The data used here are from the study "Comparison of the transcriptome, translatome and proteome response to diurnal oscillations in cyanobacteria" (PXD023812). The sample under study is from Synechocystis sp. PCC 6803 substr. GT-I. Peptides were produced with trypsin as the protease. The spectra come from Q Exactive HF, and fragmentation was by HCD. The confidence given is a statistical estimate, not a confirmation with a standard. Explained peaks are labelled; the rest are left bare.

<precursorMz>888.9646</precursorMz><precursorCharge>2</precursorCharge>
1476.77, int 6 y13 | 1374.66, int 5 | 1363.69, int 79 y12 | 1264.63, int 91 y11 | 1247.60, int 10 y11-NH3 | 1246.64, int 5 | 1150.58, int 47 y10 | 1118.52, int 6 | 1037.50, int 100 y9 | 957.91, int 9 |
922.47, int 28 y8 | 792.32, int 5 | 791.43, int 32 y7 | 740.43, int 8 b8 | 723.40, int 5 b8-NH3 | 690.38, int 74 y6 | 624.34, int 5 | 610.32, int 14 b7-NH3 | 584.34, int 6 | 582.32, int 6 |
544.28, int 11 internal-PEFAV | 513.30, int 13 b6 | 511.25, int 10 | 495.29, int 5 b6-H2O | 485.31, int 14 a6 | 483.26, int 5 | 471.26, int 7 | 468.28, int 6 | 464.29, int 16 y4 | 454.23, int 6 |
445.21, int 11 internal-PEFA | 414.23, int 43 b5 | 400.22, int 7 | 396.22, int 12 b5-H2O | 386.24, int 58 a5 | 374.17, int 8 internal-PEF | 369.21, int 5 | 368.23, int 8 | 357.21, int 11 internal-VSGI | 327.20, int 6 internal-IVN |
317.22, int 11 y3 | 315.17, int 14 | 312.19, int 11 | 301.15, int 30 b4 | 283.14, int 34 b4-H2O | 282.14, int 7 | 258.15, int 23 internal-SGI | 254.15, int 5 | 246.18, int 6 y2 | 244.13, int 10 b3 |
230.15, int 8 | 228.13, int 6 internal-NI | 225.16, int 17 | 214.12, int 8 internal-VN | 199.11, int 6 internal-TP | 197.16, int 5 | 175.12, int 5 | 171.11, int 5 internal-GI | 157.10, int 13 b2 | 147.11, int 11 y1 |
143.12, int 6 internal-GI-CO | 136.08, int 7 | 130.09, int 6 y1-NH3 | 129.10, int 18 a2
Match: GVSGIVNIDMTPEFAVK, very high
Chemical formula: C79H129N19O25S; Calculated monoisotopic mass: 1775.9128 Da; Cleavages seen: 14 of 16; Protein match: Mannose-1-phosphate guanyltransferase (sll1496, P74589); Location: 389-405; Neutral mass: 1775.915 Da